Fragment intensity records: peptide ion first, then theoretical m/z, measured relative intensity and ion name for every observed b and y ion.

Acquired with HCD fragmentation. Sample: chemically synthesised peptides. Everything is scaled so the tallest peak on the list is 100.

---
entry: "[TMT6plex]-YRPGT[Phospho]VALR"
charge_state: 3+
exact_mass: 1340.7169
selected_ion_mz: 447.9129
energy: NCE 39
ions:
  - [175.119, 100, "y1+"]
  - [275.171, 31, "b2++"]
  - [288.203, 14, "y2+"]
  - [352.208, 14, "b4++"]
  - [359.240, 48, "y3+"]
  - [393.234, 22, "b1+"]
  - [458.309, 34, "y4+"]
  - [549.335, 6, "b2+"]

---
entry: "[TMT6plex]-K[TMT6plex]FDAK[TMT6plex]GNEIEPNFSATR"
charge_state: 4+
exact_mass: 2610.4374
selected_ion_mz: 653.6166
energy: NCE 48
ions:
  - [175.119, 100, "y1+"]
  - [276.167, 13, "y2+"]
  - [294.218, 18, "b1++"]
  - [347.204, 19, "y3+"]
  - [367.752, 7, "b2++"]
  - [425.265, 91, "b3++"]
  - [426.611, 5, "b5+++"]
  - [434.236, 35, "y4+"]
  - [445.618, 5, "b6+++"]
  - [460.784, 5, "b4++"]
  - [483.632, 35, "b7+++"]
  - [526.647, 43, "b8+++"]
  - [564.341, 7, "b9+++"]
  - [581.304, 26, "y5+"]
  - [587.428, 18, "b1+"]
  - [607.356, 6, "b10+++"]
  - [667.924, 3, "b6++"]
  - [695.347, 23, "y6+"]
  - [724.945, 12, "b7++"]
  - [734.497, 4, "b2+"]
  - [789.466, 13, "b8++"]
  - [792.400, 66, "y7+"]
  - [849.523, 24, "b3+"]
  - [920.561, 2, "b4+"]
  - [921.442, 6, "y8+"]
  - [1034.526, 6, "y9+"]
  - [1163.569, 2, "y10+"]
  - [1334.634, 2, "y12+"]

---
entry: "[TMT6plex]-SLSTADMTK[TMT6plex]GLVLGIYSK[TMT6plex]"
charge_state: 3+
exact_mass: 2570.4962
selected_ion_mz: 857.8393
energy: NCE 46
ions:
  - [317.202, 100, "b1+"]
  - [376.276, 54, "y1+"]
  - [430.286, 43, "b2+"]
  - [463.308, 50, "y2+"]
  - [517.318, 33, "b3+"]
  - [618.366, 28, "b4+"]
  - [626.371, 38, "y3+"]
  - [689.403, 13, "b5+"]
  - [697.392, 13, "b9++"]
  - [725.902, 34, "b10++"]
  - [739.455, 8, "y4+"]
  - [782.444, 29, "b11++"]
  - [796.477, 27, "y5+"]
  - [804.430, 92, "b6+"]
  - [909.561, 9, "y6+"]
  - [935.471, 14, "b7+"]

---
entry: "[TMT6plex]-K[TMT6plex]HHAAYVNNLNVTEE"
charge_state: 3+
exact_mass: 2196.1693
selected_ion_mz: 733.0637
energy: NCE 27
ions:
  - [148.060, 7, "y1+"]
  - [277.103, 11, "y2+"]
  - [362.747, 2, "b2++"]
  - [378.151, 29, "y3+"]
  - [431.277, 4, "b3++"]
  - [466.795, 5, "b4++"]
  - [477.219, 5, "y4+"]
  - [502.314, 8, "b5++"]
  - [583.845, 15, "b6++"]
  - [587.428, 2, "b1+"]
  - [591.262, 2, "y5+"]
  - [633.380, 23, "b7++"]
  - [690.401, 28, "b8++"]
  - [724.487, 2, "b2+"]
  - [747.422, 86, "b9++"]
  - [803.965, 64, "b10++"]
  - [860.986, 100, "b11++"]
  - [910.520, 44, "b12++"]
  - [932.583, 2, "b4+"]
  - [961.044, 8, "b13++"]
  - [1003.620, 1, "b5+"]

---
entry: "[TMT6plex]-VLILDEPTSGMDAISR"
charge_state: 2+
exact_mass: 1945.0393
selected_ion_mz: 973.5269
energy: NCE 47
ions:
  - [175.119, 32, "y1+"]
  - [262.151, 10, "y2+"]
  - [329.239, 100, "b1+"]
  - [375.235, 4, "y3+"]
  - [442.323, 72, "b2+"]
  - [446.272, 54, "y4+"]
  - [555.407, 23, "b3+"]
  - [561.299, 3, "y5+"]
  - [668.491, 6, "b4+"]
  - [749.361, 3, "y7+"]
  - [783.518, 16, "b5+"]
  - [836.393, 2, "y8+"]
  - [912.560, 6, "b6+"]
  - [1034.494, 7, "y10+"]
  - [1163.536, 3, "y11+"]
  - [1278.563, 1, "y12+"]

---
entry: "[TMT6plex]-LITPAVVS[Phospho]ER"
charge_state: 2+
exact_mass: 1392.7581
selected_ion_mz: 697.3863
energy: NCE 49
ions:
  - [175.119, 56, "y1+"]
  - [304.162, 9, "y2+"]
  - [343.254, 100, "b1+"]
  - [456.338, 41, "b2+"]
  - [557.386, 35, "b3+"]
  - [725.476, 14, "b5+"]